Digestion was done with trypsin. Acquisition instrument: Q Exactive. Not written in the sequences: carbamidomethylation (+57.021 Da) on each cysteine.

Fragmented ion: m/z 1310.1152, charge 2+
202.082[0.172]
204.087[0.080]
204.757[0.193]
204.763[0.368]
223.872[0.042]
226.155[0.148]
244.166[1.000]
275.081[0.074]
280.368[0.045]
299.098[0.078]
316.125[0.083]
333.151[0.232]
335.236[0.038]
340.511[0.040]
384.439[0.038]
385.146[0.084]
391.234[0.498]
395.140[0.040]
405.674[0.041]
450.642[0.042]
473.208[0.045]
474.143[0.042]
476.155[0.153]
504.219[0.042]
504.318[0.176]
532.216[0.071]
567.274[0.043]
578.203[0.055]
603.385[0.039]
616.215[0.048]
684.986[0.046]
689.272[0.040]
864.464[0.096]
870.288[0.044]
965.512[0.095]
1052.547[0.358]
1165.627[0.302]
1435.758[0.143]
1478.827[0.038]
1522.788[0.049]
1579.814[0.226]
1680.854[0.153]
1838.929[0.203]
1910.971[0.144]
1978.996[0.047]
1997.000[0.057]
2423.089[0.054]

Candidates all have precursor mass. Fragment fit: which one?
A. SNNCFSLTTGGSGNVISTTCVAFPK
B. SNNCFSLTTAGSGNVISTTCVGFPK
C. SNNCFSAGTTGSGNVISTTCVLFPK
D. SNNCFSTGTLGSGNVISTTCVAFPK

C, i.e. SNNCFSAGTTGSGNVISTTCVLFPK.

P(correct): 0.99
Fragment ions: 244.166 y(2); 391.234 y(3); 1052.547 y(9); 1165.627 y(10); 1579.814 y(15); 1838.929 y(18); 504.318 y(4); 202.082 b(2); 476.155 b(4); 1680.854 y(16); 226.155 y(2)-18; 1435.758 y(13); 864.464 y(7); 965.512 y(8); 316.125 b(3); 299.098 b(3)-17; 275.081 int NC; 1997.000 y(20); 1522.788 y(14); 1978.996 y(20)-18; 395.140 int CFS; 603.385 y(5)